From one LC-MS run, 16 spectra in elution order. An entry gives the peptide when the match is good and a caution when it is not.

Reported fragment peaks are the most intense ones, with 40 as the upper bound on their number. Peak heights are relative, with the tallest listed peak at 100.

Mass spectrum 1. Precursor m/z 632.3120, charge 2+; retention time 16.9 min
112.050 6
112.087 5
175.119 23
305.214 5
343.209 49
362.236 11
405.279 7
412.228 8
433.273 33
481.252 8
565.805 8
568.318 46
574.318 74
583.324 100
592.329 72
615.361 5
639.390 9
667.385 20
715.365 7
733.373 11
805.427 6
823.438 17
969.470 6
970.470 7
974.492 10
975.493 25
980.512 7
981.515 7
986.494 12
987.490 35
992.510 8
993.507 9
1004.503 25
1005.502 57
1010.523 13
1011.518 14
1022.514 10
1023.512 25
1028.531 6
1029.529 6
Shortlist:
1. [+304.2071]-GAPHSS[+79.9663]PAR: secure
Mods: a TMTpro tag on the N-terminus and phosphorylation on S6
Calculated mass: 1262.6093 Da
Explained intensity: 37%
Cleavages seen: 5 of 8
Fragment assignments:
m/z 112.09: R-NH3 immonium
m/z 175.12: y1
m/z 305.21: cleaved tag
m/z 343.21: y3
m/z 362.24: b1
m/z 405.28: a2
m/z 412.23: y4-H3PO4
m/z 433.27: b2
m/z 583.32: precursor-H3PO4++
m/z 639.39: a4
m/z 667.39: b4
m/z 733.37: y7-H3PO4
m/z 823.44: b6-H3PO4

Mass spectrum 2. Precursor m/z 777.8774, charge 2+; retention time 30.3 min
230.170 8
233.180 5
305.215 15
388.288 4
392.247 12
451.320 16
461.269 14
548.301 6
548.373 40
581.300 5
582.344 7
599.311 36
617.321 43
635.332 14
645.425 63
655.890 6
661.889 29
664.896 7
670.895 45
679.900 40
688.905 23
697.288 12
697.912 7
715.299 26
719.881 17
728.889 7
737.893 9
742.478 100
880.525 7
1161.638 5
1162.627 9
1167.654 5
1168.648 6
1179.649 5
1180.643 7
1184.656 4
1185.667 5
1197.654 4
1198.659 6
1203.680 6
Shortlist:
1. [+304.2071]-SS[+79.9663]SS[+79.9663]PPPK[+304.2071]: uncertain
2. [+304.2071]-SSS[+79.9663]S[+79.9663]PPPK[+304.2071]: outside chance
Positional isomers that this scan does not fully resolve.
Fragment assignments for the first candidate:
m/z 305.22: cleaved tag
m/z 392.25: b1
m/z 451.32: y1
m/z 461.27: b2-H3PO4
m/z 548.30: b3-H3PO4
m/z 548.37: y2
m/z 645.43: y3
m/z 715.30: b4-H3PO4
m/z 728.89: precursor-H3PO4++
m/z 742.48: y4

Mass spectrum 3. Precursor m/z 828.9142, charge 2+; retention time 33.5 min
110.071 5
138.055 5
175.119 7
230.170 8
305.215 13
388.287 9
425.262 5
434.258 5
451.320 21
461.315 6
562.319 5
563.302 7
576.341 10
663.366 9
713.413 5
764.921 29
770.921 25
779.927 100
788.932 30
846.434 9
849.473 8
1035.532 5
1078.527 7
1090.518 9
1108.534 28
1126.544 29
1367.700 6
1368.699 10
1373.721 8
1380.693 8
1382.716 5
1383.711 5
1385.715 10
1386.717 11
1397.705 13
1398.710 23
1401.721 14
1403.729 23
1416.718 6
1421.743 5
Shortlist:
1. [+304.2071]-RDNSS[+79.9663]FDK[+304.2071]: uncertain
2. [+304.2071]-RDNS[+79.9663]SFDK[+304.2071]: uncertain
Positional isomers that this scan does not fully resolve.
Fragment assignments for the first candidate:
m/z 305.22: cleaved tag
m/z 451.32: y1
m/z 461.32: b1
m/z 576.34: b2
m/z 713.41: y3
m/z 779.93: precursor-H3PO4++
m/z 846.43: b5-H3PO4
m/z 1108.53: b7-H3PO4

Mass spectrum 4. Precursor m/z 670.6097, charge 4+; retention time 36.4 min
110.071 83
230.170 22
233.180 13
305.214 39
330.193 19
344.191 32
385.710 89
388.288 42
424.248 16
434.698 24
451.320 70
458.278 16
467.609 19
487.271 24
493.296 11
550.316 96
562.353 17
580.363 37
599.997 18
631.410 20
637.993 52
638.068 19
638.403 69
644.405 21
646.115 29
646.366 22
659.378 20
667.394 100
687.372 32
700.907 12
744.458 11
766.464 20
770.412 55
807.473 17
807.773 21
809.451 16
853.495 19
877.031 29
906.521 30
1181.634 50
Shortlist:
1. [+304.2071]-STGHT[+79.9663]PTK[+304.2071]PSGSSVSEK[+304.2071]: secure
Mods: a TMTpro tag on the N-terminus, phosphorylation on T5, a TMTpro tag on K8 and a TMTpro tag on K17
Calculated mass: 2678.4098 Da
Explained intensity: 68%
Cleavages seen: 11 of 16
Fragment assignments:
m/z 110.07: H immonium
m/z 305.21: cleaved tag
m/z 344.19: b4++
m/z 385.71: b5-H3PO4++
m/z 434.70: b5++
m/z 451.32: y1
m/z 493.30: b2
m/z 550.32: b3
m/z 562.35: y2-H2O
m/z 580.36: y2
m/z 631.41: int(PTK[+304.2071])
m/z 646.12: precursor-H3PO4++++
m/z 646.37: precursor-H3PO4++++ 13C
m/z 659.38: a4
m/z 667.39: y3
m/z 687.37: b4
m/z 700.91: b8-H3PO4++
m/z 766.46: y4
m/z 770.41: b5-H3PO4
m/z 807.47: y10++
m/z 853.50: y5
m/z 906.52: y12++
m/z 1181.63: y9

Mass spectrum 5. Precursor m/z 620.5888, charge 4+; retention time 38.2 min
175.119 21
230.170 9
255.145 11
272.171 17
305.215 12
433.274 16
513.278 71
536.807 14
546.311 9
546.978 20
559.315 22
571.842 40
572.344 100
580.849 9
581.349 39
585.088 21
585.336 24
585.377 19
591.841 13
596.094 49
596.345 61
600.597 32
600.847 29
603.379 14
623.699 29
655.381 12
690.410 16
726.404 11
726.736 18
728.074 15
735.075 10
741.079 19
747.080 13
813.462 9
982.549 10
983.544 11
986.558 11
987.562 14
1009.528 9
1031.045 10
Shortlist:
1. [+304.2071]-AGLGSPERPPK[+304.2071]TS[+79.9663]PGSPR: probable
2. [+304.2071]-AGLGSPERPPK[+304.2071]T[+79.9663]SPGSPR: outside chance
Positional isomers that this scan does not fully resolve.
Mods: a TMTpro tag on the N-terminus, a TMTpro tag on K11 and phosphorylation on S13
Calculated mass: 2478.3241 Da
Explained intensity: 38%
Cleavages seen: 8 of 17
Fragment assignments for the first candidate:
m/z 175.12: y1
m/z 255.15: y2-NH3
m/z 272.17: y2
m/z 305.22: cleaved tag
m/z 433.27: b2
m/z 513.28: y5
m/z 536.81: b8++
m/z 585.34: b9++
m/z 596.09: precursor-H3PO4++++
m/z 596.35: precursor-H3PO4++++ 13C
m/z 603.38: b4
m/z 655.38: y10-H3PO4++
m/z 690.41: b5

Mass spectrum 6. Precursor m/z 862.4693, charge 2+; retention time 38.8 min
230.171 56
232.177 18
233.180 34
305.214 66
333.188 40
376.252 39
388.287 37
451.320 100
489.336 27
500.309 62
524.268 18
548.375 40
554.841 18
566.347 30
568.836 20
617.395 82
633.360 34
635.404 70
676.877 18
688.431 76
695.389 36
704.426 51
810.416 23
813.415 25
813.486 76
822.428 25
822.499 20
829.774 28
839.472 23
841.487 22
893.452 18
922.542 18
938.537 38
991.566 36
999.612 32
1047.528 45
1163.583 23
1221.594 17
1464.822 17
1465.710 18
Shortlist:
1. [+304.2071]-ALQAPHS[+79.9663]PSK[+304.2071]: secure
Mods: a TMTpro tag on the N-terminus, phosphorylation on S7 and a TMTpro tag on K10
Calculated mass: 1722.9315 Da
Explained intensity: 47%
Cleavages seen: 7 of 9
Fragment assignments:
m/z 305.21: cleaved tag
m/z 376.25: b1
m/z 451.32: y1
m/z 489.34: b2
m/z 617.40: b3
m/z 635.40: y3
m/z 688.43: b4
m/z 704.43: y4-H3PO4
m/z 813.49: precursor-H3PO4++
m/z 841.49: y5-H3PO4
m/z 922.54: b6
m/z 938.54: y6-H3PO4
m/z 991.57: b7-H3PO4

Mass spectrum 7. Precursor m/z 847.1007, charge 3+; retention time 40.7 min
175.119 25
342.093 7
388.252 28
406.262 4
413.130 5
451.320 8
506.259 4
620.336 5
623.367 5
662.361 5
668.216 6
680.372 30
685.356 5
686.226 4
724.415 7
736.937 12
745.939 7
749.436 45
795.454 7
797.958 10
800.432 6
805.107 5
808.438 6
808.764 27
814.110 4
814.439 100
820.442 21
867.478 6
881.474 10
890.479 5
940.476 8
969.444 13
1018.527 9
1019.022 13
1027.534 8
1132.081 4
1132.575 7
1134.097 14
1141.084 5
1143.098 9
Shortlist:
1. [+304.2071]-T[+79.9663]PPRRPVPVADC[+57.0215]EPPPVDR: uncertain
Fragment assignments:
m/z 175.12: y1
m/z 506.26: int(PPPVD)
m/z 662.36: y6-H2O
m/z 680.37: y6
m/z 685.36: y18+++
m/z 736.94: b11-H3PO4++
m/z 814.44: precursor-H3PO4+++
m/z 881.47: b13-H3PO4++
m/z 969.44: y8
m/z 1018.53: b15-H2O++
m/z 1019.02: y18-NH3++
m/z 1027.53: b15++
m/z 1134.10: b18-H3PO4++

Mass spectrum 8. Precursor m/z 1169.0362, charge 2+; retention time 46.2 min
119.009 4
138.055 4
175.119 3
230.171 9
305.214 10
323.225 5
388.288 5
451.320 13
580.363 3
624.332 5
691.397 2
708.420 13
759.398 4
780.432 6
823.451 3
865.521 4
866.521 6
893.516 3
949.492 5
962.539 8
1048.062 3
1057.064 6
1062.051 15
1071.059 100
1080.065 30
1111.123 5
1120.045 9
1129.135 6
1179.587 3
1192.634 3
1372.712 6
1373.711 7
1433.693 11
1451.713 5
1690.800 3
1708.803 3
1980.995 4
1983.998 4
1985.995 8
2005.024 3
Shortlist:
1. [+304.2071]-GFDRLS[+79.9663]TEGS[+79.9663]DQEK[+304.2071]: probable
Mods: a TMTpro tag on the N-terminus, phosphorylation on S6, phosphorylation on S10 and a TMTpro tag on K14
Calculated mass: 2336.0584 Da
Explained intensity: 26%
Cleavages seen: 7 of 13
Fragment assignments:
m/z 305.21: cleaved tag
m/z 451.32: y1
m/z 580.36: y2
m/z 624.33: b3
m/z 691.40: y3-NH3
m/z 708.42: y3
m/z 780.43: b4
m/z 823.45: y4
m/z 865.52: a5
m/z 893.52: b5
m/z 949.49: y6-H3PO4
m/z 962.54: b6-H3PO4
m/z 1120.05: precursor-H3PO4++
m/z 1179.59: y8-H3PO4
m/z 1192.63: b8-H3PO4

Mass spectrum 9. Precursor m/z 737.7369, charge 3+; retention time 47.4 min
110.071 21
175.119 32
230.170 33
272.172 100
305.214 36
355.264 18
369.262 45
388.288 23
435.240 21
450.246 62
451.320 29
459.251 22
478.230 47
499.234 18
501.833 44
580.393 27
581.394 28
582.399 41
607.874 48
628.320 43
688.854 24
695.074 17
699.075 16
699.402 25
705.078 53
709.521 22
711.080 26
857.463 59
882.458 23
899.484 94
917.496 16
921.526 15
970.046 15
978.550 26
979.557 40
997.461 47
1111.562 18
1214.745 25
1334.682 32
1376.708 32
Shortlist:
1. [+304.2071]-K[+304.2071]PPAPDPFARSS[+79.9663]PR: probable
2. [+304.2071]-K[+304.2071]PPAPDPFARS[+79.9663]SPR: outside chance
Positional isomers that this scan does not fully resolve.
Mods: a TMTpro tag on the N-terminus, a TMTpro tag on K1 and phosphorylation on S12
Calculated mass: 2210.1858 Da
Explained intensity: 56%
Cleavages seen: 5 of 13
Fragment assignments for the first candidate:
m/z 175.12: y1
m/z 272.17: y2
m/z 305.21: cleaved tag
m/z 369.26: b1++
m/z 450.25: y8-H3PO4++
m/z 478.23: int(PPAPD)
m/z 499.23: y8++
m/z 501.83: b4++
m/z 607.87: b6++
m/z 688.85: y13-H3PO4++
m/z 705.08: precursor-H3PO4+++
m/z 709.52: a1
m/z 899.48: y8-H3PO4
m/z 921.53: b12-H3PO4++
m/z 997.46: y8
m/z 1111.56: y10-H3PO4
m/z 1214.75: b6
m/z 1376.71: y13-H3PO4

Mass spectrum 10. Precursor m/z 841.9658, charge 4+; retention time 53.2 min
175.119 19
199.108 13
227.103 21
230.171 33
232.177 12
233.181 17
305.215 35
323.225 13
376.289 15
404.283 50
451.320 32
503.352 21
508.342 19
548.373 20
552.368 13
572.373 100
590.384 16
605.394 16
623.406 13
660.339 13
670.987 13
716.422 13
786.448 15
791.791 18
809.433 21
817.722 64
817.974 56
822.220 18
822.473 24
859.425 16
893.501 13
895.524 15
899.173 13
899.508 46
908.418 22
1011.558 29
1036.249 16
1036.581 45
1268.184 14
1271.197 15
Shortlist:
1. [+304.2071]-VVS[+79.9663]PPEPEK[+304.2071]EEAAK[+304.2071]EEATK[+304.2071]: probable
Mods: a TMTpro tag on the N-terminus, phosphorylation on S3, a TMTpro tag on K9, a TMTpro tag on K14 and a TMTpro tag on K19
Calculated mass: 3363.8321 Da
Explained intensity: 33%
Cleavages seen: 6 of 18
Fragment assignments:
m/z 305.22: cleaved tag
m/z 376.29: a1
m/z 404.28: b1
m/z 451.32: y1
m/z 503.35: b2
m/z 552.37: y2
m/z 572.37: b3-H3PO4
m/z 605.39: y3-H2O
m/z 623.41: y3
m/z 895.52: b6-H3PO4
m/z 899.17: y16+++

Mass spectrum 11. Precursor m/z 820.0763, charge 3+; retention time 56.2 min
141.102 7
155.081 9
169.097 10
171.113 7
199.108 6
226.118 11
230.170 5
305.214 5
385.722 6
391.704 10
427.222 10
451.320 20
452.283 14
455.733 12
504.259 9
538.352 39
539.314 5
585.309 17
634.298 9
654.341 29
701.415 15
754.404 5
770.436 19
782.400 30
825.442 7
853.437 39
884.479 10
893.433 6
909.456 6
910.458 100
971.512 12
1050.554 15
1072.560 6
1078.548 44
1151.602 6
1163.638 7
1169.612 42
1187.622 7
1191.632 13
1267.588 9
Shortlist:
1. [+304.2071]-FSDQAGPAIPTSNS[+79.9663]YSK[+304.2071]: secure
Mods: a TMTpro tag on the N-terminus, phosphorylation on S14 and a TMTpro tag on K17
Calculated mass: 2457.2074 Da
Explained intensity: 90%
Cleavages seen: 11 of 16
Fragment assignments:
m/z 141.10: int(PA-CO)
m/z 155.08: int(GP)
m/z 169.10: int(PA)
m/z 171.11: int(PT-CO)
m/z 199.11: int(PT)
m/z 226.12: int(AGP)
m/z 305.21: cleaved tag
m/z 385.72: y4-H3PO4++
m/z 451.32: y1
m/z 452.28: b1
m/z 538.35: y2
m/z 539.31: b2
m/z 585.31: y8-H3PO4++
m/z 634.30: y8++
m/z 654.34: b3
m/z 701.42: y3
m/z 754.40: y12-H3PO4++
m/z 770.44: y4-H3PO4
m/z 782.40: b4
m/z 825.44: a5
m/z 853.44: b5
m/z 884.48: y5-H3PO4
m/z 893.43: b6-NH3
m/z 910.46: b6
m/z 971.51: y6-H3PO4
m/z 1050.55: a8
m/z 1072.56: y7-H3PO4
m/z 1078.55: b8
m/z 1163.64: a9
m/z 1169.61: y8-H3PO4
m/z 1191.63: b9
m/z 1267.59: y8

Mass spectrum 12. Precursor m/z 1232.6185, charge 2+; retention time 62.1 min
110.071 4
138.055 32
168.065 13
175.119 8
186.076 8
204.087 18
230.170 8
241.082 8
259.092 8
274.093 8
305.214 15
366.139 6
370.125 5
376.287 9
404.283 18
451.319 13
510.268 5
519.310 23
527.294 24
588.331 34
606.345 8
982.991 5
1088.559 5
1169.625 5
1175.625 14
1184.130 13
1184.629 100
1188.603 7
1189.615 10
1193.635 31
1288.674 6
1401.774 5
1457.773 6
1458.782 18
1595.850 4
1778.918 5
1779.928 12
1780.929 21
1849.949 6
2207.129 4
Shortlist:
1. [+304.2071]-VDS[+79.9663]PSHGLVTSSLC[+57.0215]IPSPAR: probable
Mods: a TMTpro tag on the N-terminus, phosphorylation on S3 and carbamidomethylation on C14
Calculated mass: 2463.2154 Da
Explained intensity: 30%
Cleavages seen: 7 of 19
Fragment assignments:
m/z 110.07: H immonium
m/z 175.12: y1
m/z 305.21: cleaved tag
m/z 376.29: a1
m/z 404.28: b1
m/z 510.27: y5-NH3
m/z 519.31: b2
m/z 527.29: y5
m/z 588.33: b3-H3PO4
m/z 1188.60: y11
m/z 1189.62: y11 13C
m/z 1457.77: y14
m/z 1778.92: y17

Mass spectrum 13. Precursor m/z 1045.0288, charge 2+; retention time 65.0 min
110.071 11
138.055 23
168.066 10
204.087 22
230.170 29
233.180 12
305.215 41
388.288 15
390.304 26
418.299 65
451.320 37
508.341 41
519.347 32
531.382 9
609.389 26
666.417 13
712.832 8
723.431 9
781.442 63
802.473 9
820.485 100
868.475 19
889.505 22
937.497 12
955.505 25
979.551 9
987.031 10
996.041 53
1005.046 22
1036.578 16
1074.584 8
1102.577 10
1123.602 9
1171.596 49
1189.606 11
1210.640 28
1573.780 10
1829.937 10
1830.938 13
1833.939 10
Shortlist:
1. [+304.2071]-LTFDSSFS[+79.9663]PNTGK[+304.2071]: secure
Mods: a TMTpro tag on the N-terminus, phosphorylation on S8 and a TMTpro tag on K13
Calculated mass: 2088.0426 Da
Explained intensity: 76%
Cleavages seen: 12 of 12
Fragment assignments:
m/z 305.22: cleaved tag
m/z 390.30: a1
m/z 418.30: b1
m/z 451.32: y1
m/z 508.34: y2
m/z 519.35: b2
m/z 609.39: y3
m/z 666.42: b3
m/z 723.43: y4
m/z 781.44: b4
m/z 802.47: y5-H2O
m/z 820.49: y5
m/z 868.48: b5
m/z 889.51: y6-H3PO4
m/z 937.50: b6-H2O
m/z 955.51: b6
m/z 996.04: precursor-H3PO4++
m/z 1036.58: y7-H3PO4
m/z 1074.58: a7
m/z 1102.58: b7
m/z 1123.60: y8-H3PO4
m/z 1171.60: b8-H3PO4
m/z 1210.64: y9-H3PO4
m/z 1573.78: y12-H3PO4

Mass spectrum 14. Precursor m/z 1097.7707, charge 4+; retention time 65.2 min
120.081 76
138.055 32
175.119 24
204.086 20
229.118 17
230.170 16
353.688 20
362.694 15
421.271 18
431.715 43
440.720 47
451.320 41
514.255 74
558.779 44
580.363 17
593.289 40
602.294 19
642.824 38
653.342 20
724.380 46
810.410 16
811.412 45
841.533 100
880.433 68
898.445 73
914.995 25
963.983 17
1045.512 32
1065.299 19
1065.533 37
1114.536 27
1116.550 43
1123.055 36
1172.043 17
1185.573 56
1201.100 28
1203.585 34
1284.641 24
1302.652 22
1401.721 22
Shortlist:
1. [+304.2071]-SSSSASSFASVVEETEGVDGEDTGLESVSSSGT[+79.9663]PHK[+304.2071]R: outside chance
2. [+304.2071]-SSSSASSFASVVEETEGVDGEDTGLES[+79.9663]VSSSGTPHK[+304.2071]R: outside chance
3. [+304.2071]-SSSSASSFASVVEETEGVDGEDTGLESVS[+79.9663]SSGTPHK[+304.2071]R: outside chance
4. [+304.2071]-SSSSASSFASVVEETEGVDGEDTGLESVSS[+79.9663]SGTPHK[+304.2071]R: outside chance
Positional isomers that this scan does not fully resolve.
Fragment assignments for the first candidate:
m/z 120.08: F immonium
m/z 175.12: y1
m/z 229.12: int(VE)
m/z 421.27: y4++
m/z 653.34: b4
m/z 724.38: b5
m/z 811.41: b6
m/z 841.53: y4
m/z 880.43: b7-H2O
m/z 898.45: b7
m/z 915.00: y15-H3PO4++
m/z 963.98: y15++
m/z 1045.51: b8
m/z 1065.53: y18-H3PO4++
m/z 1114.54: y18++
m/z 1116.55: b9
m/z 1123.06: y19-H3PO4++
m/z 1172.04: y19++
m/z 1185.57: b10-H2O
m/z 1201.10: y21-H3PO4++
m/z 1203.59: b10
m/z 1284.64: b11-H2O
m/z 1302.65: b11
m/z 1401.72: b12

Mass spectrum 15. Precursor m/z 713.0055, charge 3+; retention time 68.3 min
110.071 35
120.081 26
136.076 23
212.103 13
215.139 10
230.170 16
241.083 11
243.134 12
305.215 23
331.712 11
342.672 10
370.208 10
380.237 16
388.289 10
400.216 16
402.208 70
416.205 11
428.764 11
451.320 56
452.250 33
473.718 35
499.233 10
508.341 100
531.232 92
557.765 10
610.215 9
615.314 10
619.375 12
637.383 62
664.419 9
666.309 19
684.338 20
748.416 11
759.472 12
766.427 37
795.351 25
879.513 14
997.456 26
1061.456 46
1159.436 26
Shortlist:
1. [+304.2071]-M[+15.9949]YS[+79.9663]FDDVLEEGK[+304.2071]: secure
Mods: a TMTpro tag on the N-terminus, oxidation on M1, phosphorylation on S3 and a TMTpro tag on K12
Calculated mass: 2135.9983 Da
Explained intensity: 51%
Cleavages seen: 8 of 11
Fragment assignments:
m/z 120.08: F immonium
m/z 136.08: Y immonium
m/z 215.14: int(LE-CO)
m/z 243.13: int(LE)
m/z 305.22: cleaved tag
m/z 451.32: y1
m/z 452.25: b1
m/z 508.34: y2
m/z 615.31: b2
m/z 619.38: y3-H2O
m/z 637.38: y3
m/z 684.34: b3-H3PO4
m/z 748.42: y4-H2O
m/z 766.43: y4
m/z 879.51: y5
m/z 1061.46: b6-H3PO4
m/z 1159.44: b6

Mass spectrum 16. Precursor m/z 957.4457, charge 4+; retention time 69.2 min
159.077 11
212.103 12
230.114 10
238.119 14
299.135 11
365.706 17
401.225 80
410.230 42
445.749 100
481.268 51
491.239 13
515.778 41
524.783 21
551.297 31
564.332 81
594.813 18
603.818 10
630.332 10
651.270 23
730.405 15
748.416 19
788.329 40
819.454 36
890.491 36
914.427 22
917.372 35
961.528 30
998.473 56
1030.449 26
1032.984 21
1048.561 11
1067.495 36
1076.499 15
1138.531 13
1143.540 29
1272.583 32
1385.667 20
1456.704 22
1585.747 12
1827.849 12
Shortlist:
1. [+304.2071]-STAPSAAASASASAAASS[+79.9663]PAGGGAEALELLEHC[+57.0215]GVC[+57.0215]R: probable
Mods: a TMTpro tag on the N-terminus, phosphorylation on S18, carbamidomethylation on C33 and carbamidomethylation on C36
Calculated mass: 3825.7624 Da
Explained intensity: 56%
Cleavages seen: 18 of 36
Fragment assignments:
m/z 159.08: int(SA)
m/z 212.10: int(SAA-H2O)
m/z 230.11: int(SAA)
m/z 491.24: y4
m/z 564.33: b3
m/z 651.27: y5
m/z 730.41: b5-H2O
m/z 748.42: b5
m/z 788.33: y6
m/z 819.45: b6
m/z 890.49: b7
m/z 914.43: y17++
m/z 917.37: y7
m/z 961.53: b8
m/z 998.47: y19++
m/z 1030.45: y8
m/z 1032.98: y20-H3PO4++
m/z 1048.56: b9
m/z 1076.50: y21-H3PO4++
m/z 1143.54: y9
m/z 1272.58: y10
m/z 1385.67: y11
m/z 1456.70: y12
m/z 1585.75: y13
m/z 1827.85: y17

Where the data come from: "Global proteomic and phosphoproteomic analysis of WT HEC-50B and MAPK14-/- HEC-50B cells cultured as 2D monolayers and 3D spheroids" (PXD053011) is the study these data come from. Sample: Homo sapiens. Recorded for this sample: strain: HEC-50B; material: cells; time: 12 days culture; extract: phosphopeptides (Fe-NTA enrichment); mixed conditions: wild type and MAPK14 knockout, 2D monolayer and 3D spheroid; fraction: 1. Proteins were cut into peptides with trypsin. Which instrument and fragmentation? Orbitrap Exploris 480 and HCD.